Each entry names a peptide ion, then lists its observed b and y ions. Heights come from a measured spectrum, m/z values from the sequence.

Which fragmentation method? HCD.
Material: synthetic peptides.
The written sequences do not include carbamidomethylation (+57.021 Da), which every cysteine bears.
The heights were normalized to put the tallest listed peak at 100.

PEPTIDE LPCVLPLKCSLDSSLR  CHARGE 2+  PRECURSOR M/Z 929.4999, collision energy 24
(175.119 4%) y1
(211.144 2%) b2
(371.175 9%) b3
(462.267 27%) y4
(470.243 33%) b4
(583.327 45%) b5
(638.340 7%) y11++
(694.882 14%) y12++
(744.416 5%) y13++
(777.410 4%) y7
(793.464 4%) b7
(824.431 35%) y14++
(872.958 47%) y15++
(1065.536 8%) y9
(1178.620 3%) y10
(1275.673 100%) y11
(1388.757 18%) y12
(1396.733 21%) b12
(1487.825 7%) y13
(1647.856 6%) y14

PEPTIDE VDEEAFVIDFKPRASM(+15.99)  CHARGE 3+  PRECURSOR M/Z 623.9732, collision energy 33
(166.053 55%) y1
(215.103 81%) b2
(253.085 6%) y2
(344.145 19%) b3
(426.723 15%) y7++
(473.188 6%) b4
(484.237 8%) y8++
(540.779 37%) y9++
(544.225 6%) b5
(577.276 100%) y5
(590.313 36%) y10++
(663.847 44%) y11++
(691.293 16%) b6
(699.366 51%) y12++
(705.371 32%) y6
(763.887 30%) y13++
(828.409 24%) y14++
(852.440 53%) y7
(885.922 46%) y15++
(967.467 74%) y8
(1080.551 80%) y9
(1179.619 26%) y10
(1326.688 10%) y11

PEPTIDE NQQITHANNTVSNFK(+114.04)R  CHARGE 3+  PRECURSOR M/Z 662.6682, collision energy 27
(175.119 4%) y1
(243.109 20%) b2
(371.167 9%) b3
(383.204 6%) y5++
(417.257 4%) y2
(432.738 2%) y6++
(454.223 3%) b8++
(484.251 3%) b4
(511.244 12%) b9++
(561.768 20%) b10++
(564.325 7%) y3
(597.305 2%) y9++
(611.302 2%) b11++
(678.368 16%) y4
(701.353 8%) y11++
(751.877 16%) y12++
(765.400 100%) y5
(793.395 3%) b7
(808.419 18%) y13++
(864.469 43%) y6
(872.448 35%) y14++
(907.438 5%) b8
(965.516 7%) y7
(1021.481 3%) b9
(1079.559 3%) y8
(1122.529 5%) b10
(1193.602 4%) y9
(1221.597 2%) b11
(1264.639 4%) y10

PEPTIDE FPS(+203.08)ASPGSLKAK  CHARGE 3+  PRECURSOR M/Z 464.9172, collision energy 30
(147.113 15%) y1
(218.150 28%) y2
(245.128 34%) b2
(346.245 14%) y3
(350.721 25%) y7++
(394.237 14%) y8++
(429.756 2%) y9++
(459.329 7%) y4
(546.361 7%) y5
(603.382 17%) y6
(700.435 100%) y7
(787.467 69%) y8
(858.504 33%) y9

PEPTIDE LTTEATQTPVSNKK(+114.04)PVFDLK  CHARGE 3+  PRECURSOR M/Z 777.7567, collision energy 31
(147.113 20%) y1
(215.139 55%) b2
(260.197 56%) y2
(316.187 4%) b3
(375.224 14%) y3
(445.229 10%) b4
(516.266 11%) b5
(522.292 20%) y4
(645.364 18%) y10++
(718.413 73%) y6
(743.425 99%) y12++
(793.949 64%) y13++
(857.978 26%) y14++
(908.502 89%) y15++
(944.020 100%) y16++
(960.551 25%) y7
(1008.542 42%) y17++
(1059.066 77%) y18++
(1088.646 6%) y8
(1109.589 21%) y19++
(1202.689 5%) y9
(1289.721 10%) y10
(1485.842 33%) y12

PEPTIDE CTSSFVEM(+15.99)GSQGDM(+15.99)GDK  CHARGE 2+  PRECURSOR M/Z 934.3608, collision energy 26
(147.113 9%) y1
(262.086 33%) b2
(262.140 2%) y2
(319.161 15%) y3
(349.118 13%) b3
(436.150 13%) b4
(466.197 20%) y4
(581.224 9%) y5
(583.218 15%) b5
(638.245 43%) y6
(682.286 24%) b6
(760.306 4%) y14++
(766.304 15%) y7
(803.822 15%) y15++
(811.329 15%) b7
(853.336 15%) y8
(854.345 7%) y16++
(910.357 63%) y9
(958.365 13%) b8
(1057.392 50%) y10
(1102.418 7%) b10
(1186.435 100%) y11
(1230.477 9%) b11
(1285.504 57%) y12
(1432.572 20%) y13
(1519.604 9%) y14
(1606.636 7%) y15

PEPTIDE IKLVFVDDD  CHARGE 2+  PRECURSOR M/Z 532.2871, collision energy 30
(134.045 69%) y1
(242.186 51%) b2
(249.072 100%) y2
(355.270 29%) b3
(364.099 70%) y3
(408.255 7%) b7++
(454.339 47%) b4
(463.167 22%) y4
(475.745 5%) y8++
(601.407 42%) b5
(700.476 40%) b6
(815.503 29%) b7
(930.529 18%) b8
(950.483 27%) y8

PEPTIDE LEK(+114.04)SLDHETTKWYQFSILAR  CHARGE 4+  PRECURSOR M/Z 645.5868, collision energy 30
(175.119 17%) y1
(243.134 41%) b2
(246.156 10%) y2
(353.716 3%) y6++
(359.240 32%) y3
(469.241 13%) b7++
(472.324 32%) y4
(485.272 18%) b3
(499.277 3%) y8++
(528.267 4%) b12+++
(533.762 8%) b8++
(559.356 86%) y5
(572.304 4%) b4
(582.621 5%) b13+++
(592.317 4%) y9++
(593.977 17%) y14+++
(625.307 7%) b14+++
(632.320 11%) y15+++
(656.364 12%) y10++
(670.014 5%) y16+++
(674.330 5%) b15+++
(698.857 6%) b11++
(699.025 39%) y17+++
(703.341 5%) b16+++
(706.425 100%) y6
(706.888 8%) y11++
(757.412 24%) y12++
(778.730 4%) b18+++
(779.738 89%) y18+++
(791.897 10%) b12++
(800.415 9%) b6
(802.409 4%) b19+++
(821.933 29%) y13++
(822.752 58%) y19+++
(834.483 47%) y7
(873.428 5%) b13++
(890.462 17%) y14++
(937.474 10%) b7
(947.976 7%) y15++
(997.547 33%) y8
(1004.518 4%) y16++
(1048.034 9%) y17++
(1054.508 5%) b16++
(1183.626 16%) y9